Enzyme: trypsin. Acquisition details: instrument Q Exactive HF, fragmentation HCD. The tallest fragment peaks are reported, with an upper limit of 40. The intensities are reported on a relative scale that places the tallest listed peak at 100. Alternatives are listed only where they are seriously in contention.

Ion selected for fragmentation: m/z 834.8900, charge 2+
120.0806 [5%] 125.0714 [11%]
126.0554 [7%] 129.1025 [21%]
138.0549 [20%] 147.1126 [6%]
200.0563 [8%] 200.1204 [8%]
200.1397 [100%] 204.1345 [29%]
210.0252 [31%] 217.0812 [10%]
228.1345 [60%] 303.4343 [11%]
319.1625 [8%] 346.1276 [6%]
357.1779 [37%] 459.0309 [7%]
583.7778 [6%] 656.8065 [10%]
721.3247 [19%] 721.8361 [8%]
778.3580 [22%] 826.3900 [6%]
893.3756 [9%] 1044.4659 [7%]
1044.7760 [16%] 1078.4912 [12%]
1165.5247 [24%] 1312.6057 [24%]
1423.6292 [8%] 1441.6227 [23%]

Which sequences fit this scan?
NIEFSGKDSKDEDGK
ID confidence: high
Next best: none close

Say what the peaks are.
147.1126 y1 | 204.1345 y2 | 319.1625 y3 | 778.3580 y7 | 893.3756 y8 | 1078.4912 y10 | 1165.5247 y11 | 1312.6057 y12 | 656.8065 y12(2+) | 1441.6227 y13 | 721.3247 y13(2+) | 228.1345 b2 | 357.1779 b3 | 129.1025 y1-H2O | 1423.6292 y13-H2O | 200.1397 a2 | 826.3900 prec-NH3(2+) | 120.0806 F immonium

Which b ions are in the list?
b2 and b3.

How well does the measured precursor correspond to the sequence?
Theory gives m/z 834.8892; the error is then +1.0 ppm.

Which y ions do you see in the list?
y1, y2, y3, y7, y8, y10, y11, y12 and y13.